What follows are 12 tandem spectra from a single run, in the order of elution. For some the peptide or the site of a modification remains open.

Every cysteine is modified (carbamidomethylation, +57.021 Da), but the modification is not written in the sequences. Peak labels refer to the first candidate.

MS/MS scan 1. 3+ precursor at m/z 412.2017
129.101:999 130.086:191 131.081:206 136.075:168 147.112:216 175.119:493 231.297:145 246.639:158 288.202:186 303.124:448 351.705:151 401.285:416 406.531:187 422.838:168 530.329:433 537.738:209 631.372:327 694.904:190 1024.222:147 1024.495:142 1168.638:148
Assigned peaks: none
Match: unknown

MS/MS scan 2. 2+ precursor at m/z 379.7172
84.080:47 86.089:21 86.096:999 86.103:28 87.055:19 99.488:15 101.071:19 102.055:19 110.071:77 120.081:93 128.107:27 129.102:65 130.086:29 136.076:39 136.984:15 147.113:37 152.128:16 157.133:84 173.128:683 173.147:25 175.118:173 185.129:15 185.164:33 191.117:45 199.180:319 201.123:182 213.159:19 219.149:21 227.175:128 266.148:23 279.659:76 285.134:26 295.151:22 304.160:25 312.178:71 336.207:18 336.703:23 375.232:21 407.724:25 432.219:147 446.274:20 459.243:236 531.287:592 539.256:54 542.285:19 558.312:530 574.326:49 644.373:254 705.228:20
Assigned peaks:
mz,ion
102.055,immonium E
175.118,y1+
191.117,b4-NH3++
266.148,y5++
304.160,y2+
432.219,y4+
531.287,y5+
Match: RAVAGER
Chance of being right: 35%
Competing matches: n/a

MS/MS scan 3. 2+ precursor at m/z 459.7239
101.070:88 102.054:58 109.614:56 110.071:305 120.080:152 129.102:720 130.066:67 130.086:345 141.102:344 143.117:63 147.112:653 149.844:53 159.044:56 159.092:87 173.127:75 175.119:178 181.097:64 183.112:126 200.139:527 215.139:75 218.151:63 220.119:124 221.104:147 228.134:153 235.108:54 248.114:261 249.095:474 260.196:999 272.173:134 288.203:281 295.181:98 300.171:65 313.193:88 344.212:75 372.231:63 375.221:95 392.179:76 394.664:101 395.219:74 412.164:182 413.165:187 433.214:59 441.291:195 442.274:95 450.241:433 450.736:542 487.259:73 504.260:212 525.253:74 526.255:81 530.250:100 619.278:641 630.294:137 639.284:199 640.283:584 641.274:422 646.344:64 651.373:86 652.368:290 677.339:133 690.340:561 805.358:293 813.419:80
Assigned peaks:
mz,ion
159.092,immonium W
175.119,y1+
272.173,a2+
300.171,b2+
394.664,y7-NH3++
433.214,y4+
619.278,y6+
639.284,b6-H2O+
805.358,y7+
Match: IWDANGSR
Chance of being right: 85%
Competing matches: n/a
Order not shown by the fragments: D3-A4, N5-S7

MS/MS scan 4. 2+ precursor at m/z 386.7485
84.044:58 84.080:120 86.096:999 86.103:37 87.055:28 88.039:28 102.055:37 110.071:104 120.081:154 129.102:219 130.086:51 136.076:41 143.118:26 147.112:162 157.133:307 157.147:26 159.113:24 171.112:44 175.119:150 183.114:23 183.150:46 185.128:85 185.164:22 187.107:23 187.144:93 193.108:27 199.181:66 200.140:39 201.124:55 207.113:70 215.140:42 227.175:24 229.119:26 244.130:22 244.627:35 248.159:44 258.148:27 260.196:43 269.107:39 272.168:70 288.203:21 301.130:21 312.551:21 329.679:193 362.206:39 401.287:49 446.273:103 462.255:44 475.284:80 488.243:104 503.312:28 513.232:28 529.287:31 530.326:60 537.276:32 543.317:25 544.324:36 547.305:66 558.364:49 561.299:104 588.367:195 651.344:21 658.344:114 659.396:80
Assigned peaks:
mz,ion
84.080,immonium K-NH3
86.096,immonium L/I
87.055,immonium N
129.102,y1-H2O+
130.086,y1-NH3+
147.112,y1+
157.133,a2+
185.128,b2+
248.159,y2+
362.206,y3+
475.284,y4+
588.367,y5+
Match: AILLNTK
Chance of being right: 75%
Competing matches: n/a

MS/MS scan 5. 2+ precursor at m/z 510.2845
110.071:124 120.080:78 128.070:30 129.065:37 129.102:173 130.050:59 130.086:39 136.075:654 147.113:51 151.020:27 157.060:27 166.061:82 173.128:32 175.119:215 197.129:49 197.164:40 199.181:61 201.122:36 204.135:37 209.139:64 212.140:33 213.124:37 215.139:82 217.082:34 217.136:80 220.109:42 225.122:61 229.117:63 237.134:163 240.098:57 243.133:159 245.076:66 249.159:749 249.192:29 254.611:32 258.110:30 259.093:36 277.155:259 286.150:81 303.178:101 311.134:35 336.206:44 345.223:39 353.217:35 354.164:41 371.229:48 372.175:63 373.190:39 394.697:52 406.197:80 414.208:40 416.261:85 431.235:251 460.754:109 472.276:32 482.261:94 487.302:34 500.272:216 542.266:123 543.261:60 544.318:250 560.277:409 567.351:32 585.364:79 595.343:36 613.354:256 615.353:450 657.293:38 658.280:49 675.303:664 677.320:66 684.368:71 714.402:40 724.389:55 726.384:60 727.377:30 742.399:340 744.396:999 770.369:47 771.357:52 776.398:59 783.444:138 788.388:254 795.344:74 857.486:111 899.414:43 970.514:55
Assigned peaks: none
Match: no confident match

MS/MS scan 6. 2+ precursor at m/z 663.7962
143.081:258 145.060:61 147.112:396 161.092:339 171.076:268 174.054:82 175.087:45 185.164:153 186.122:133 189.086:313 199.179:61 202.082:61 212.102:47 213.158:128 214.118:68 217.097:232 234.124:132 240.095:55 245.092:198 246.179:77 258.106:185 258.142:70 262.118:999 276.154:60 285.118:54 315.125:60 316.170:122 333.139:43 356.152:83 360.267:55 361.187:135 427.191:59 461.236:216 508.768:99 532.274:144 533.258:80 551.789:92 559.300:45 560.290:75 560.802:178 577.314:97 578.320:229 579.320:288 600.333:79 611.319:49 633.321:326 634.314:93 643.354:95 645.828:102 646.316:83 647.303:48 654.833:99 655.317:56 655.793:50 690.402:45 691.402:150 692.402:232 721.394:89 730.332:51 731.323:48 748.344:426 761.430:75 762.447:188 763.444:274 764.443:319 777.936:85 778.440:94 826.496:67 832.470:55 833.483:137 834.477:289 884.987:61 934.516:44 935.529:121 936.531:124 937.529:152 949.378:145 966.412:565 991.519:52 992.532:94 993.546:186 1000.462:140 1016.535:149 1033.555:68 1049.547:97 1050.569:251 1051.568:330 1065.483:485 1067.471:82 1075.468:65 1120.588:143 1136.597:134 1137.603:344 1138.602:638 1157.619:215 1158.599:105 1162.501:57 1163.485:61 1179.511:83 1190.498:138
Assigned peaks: none
Match: none found

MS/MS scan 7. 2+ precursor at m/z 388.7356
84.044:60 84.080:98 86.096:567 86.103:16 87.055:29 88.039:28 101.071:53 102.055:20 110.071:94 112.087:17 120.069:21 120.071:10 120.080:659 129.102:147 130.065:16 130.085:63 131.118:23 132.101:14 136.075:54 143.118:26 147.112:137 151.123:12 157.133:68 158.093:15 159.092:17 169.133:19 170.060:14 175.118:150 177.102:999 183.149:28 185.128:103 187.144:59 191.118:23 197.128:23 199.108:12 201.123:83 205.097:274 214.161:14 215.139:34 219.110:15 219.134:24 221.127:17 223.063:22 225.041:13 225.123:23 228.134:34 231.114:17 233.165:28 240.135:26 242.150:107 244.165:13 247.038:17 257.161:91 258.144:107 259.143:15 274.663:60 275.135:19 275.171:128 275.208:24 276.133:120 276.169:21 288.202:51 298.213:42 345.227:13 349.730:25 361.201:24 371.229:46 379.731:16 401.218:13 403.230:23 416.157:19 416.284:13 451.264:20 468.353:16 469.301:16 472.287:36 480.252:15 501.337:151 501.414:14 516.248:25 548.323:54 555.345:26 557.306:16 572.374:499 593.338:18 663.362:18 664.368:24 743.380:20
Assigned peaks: none
Match: not identified

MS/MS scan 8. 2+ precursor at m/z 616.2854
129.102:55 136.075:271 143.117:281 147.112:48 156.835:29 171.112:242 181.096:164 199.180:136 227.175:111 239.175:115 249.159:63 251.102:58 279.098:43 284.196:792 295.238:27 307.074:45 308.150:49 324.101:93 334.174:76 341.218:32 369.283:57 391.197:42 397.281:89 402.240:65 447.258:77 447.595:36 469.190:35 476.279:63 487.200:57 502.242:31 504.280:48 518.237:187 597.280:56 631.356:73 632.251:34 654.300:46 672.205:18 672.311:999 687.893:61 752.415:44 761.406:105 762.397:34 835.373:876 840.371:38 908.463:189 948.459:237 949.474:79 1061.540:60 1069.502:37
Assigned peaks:
mz,ion
129.102,y1-H2O+
136.075,immonium Y
147.112,y1+
324.101,b2+
476.279,y4+
761.406,y7+
908.463,y8+
Match: YCFGVEDTLK
Chance of being right: 75%
Competing matches: n/a
Probably co-isolated: GILLYGPPGCGK [z=2] - b2+ 171.112, b3+ 284.196, b4+ 397.281, y5+ 518.237, y7+ 672.311, y8+ 835.373, y9+ 948.459, y10+ 1061.540

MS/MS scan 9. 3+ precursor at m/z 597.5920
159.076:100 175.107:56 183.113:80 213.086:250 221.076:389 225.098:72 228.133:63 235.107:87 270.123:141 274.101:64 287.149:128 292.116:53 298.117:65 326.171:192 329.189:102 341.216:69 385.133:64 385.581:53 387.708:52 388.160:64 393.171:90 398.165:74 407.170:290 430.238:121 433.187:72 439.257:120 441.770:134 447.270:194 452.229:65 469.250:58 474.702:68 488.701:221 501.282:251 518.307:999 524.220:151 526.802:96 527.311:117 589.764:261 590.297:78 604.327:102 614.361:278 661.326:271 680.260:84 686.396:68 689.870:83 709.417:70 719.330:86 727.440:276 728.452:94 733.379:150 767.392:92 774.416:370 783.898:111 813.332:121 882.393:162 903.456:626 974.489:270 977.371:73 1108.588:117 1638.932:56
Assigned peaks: none
Match: none found

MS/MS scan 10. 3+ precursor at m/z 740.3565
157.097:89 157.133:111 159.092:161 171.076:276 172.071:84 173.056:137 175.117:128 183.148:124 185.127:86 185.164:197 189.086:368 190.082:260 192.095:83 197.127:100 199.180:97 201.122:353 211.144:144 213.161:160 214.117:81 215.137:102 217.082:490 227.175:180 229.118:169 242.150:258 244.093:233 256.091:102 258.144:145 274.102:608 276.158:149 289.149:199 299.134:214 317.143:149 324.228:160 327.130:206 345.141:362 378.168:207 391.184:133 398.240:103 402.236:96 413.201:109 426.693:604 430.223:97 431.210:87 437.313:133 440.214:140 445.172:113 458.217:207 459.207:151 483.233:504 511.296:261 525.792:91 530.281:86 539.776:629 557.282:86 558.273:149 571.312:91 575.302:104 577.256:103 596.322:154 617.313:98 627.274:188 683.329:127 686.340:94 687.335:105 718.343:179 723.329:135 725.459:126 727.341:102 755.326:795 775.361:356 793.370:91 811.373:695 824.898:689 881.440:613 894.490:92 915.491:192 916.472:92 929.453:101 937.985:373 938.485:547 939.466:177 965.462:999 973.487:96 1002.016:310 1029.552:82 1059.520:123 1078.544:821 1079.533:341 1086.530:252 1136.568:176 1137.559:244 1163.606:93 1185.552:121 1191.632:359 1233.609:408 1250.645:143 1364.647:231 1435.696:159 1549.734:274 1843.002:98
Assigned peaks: none
Match: unidentified
A peptide near this m/z would explain some peaks: TDGALLVNAMFFKPHWDEK [z=3] - b2+ 217.082, b3+ 274.102, b4+ 345.141, y3+ 391.184, b6+ 571.312, y6+ 811.373, y7+ 939.466, y8+ 1086.530, y9+ 1233.609, y10+ 1364.647, y12+ 1549.734

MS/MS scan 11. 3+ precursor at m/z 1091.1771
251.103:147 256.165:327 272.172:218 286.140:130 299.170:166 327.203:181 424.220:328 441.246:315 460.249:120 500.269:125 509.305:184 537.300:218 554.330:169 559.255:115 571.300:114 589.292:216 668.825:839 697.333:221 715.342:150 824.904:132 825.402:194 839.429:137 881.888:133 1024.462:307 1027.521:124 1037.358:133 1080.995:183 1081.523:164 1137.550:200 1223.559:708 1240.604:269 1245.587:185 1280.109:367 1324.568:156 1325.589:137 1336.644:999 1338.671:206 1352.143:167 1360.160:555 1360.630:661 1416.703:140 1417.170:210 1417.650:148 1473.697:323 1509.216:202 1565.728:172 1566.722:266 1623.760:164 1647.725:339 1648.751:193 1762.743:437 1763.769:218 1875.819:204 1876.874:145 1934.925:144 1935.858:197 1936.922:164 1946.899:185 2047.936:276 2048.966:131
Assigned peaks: none
Match: not identified
A peptide near this m/z would explain some peaks: AAIANLCIGDLITAIDGEDTSSMTHLEAQNK [z=3] - b3+ 256.165, b4+ 327.203, b5+ 441.246, y4+ 460.249, b6+ 554.330, y5+ 589.292, y11+ 1245.587, y15+ 1647.725, y16+ 1762.743, y19+ 2047.936

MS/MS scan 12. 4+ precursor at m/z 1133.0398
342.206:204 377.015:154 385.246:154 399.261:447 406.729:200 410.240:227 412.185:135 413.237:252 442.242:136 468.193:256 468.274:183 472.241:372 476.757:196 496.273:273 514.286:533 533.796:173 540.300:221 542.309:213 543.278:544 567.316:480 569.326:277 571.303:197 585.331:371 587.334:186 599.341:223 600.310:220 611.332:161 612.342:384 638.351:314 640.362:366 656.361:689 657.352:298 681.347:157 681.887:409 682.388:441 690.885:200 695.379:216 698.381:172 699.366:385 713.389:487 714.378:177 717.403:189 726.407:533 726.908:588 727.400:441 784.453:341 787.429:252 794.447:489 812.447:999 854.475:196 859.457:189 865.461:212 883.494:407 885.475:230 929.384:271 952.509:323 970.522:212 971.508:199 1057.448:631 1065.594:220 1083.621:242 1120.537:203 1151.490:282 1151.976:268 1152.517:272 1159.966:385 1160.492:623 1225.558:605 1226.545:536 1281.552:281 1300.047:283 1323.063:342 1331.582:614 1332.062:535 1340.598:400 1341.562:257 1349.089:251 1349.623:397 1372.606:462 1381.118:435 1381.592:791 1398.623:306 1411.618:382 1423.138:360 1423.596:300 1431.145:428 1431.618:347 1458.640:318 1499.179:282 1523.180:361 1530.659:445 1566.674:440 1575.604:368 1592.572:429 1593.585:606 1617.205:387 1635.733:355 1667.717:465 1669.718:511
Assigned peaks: none
Match: none found

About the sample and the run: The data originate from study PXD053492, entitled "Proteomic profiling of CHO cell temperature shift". Organism of origin: Cricetulus griseus. Protein digestion was performed with trypsin. Instrument: Orbitrap Eclipse (fragmentation by HCD).